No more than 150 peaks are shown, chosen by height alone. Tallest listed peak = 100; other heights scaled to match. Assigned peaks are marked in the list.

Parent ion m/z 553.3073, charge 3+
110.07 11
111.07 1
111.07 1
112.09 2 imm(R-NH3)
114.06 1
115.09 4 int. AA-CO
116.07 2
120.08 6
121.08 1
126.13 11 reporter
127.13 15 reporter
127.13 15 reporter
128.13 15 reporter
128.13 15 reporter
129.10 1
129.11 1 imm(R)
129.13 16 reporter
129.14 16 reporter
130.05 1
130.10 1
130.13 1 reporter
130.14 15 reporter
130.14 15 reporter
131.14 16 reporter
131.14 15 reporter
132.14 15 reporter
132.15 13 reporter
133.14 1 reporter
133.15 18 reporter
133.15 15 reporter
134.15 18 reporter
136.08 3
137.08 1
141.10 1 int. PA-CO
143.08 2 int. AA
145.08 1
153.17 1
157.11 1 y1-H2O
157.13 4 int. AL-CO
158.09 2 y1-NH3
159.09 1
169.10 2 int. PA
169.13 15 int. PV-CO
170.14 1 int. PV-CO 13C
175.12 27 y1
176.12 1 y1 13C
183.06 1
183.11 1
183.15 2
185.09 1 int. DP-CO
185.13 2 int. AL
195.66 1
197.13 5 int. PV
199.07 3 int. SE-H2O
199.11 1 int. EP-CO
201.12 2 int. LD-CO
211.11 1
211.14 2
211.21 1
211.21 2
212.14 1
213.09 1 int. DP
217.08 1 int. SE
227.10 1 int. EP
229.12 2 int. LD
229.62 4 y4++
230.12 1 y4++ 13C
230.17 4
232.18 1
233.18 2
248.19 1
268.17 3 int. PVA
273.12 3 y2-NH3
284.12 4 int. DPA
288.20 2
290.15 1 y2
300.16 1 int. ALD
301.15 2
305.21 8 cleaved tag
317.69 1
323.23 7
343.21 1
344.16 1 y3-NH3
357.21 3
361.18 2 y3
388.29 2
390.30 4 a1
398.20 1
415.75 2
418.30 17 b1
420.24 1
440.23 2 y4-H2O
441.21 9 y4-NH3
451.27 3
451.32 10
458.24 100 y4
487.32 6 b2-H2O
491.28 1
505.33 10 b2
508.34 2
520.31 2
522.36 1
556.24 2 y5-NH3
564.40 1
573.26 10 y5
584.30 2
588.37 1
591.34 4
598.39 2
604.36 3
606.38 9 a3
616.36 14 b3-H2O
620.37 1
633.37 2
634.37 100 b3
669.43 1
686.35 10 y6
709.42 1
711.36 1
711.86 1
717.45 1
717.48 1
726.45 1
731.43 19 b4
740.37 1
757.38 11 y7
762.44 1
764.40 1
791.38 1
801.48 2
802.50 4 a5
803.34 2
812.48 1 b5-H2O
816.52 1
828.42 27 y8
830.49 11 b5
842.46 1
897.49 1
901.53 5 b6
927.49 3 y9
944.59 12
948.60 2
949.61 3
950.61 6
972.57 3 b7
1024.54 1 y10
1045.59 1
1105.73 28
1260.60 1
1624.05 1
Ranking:
  [TMTpro]-ISEPVAALDPADR, high, 99%
Mods: a TMTpro tag on the N-terminus; Elemental formula: C66[13C]7H121N17[15N]2O24; Error: -0.4 ppm; Share of listed intensity explained: 81%; Bond coverage: 12 of 12; Species: Python bivittatus

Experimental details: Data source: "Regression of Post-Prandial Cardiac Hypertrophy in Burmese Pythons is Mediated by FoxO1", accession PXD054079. The sample comes from Python bivittatus. Recorded for this sample: material: heart ventricle tissue; mixed: pooled feeding timepoints (TMT multiplex). enzyme=trypsin. The mass spectrometer was Q Exactive HF-X. Processing: isotope clusters collapsed and converted to charge 1; other peaks left as measured.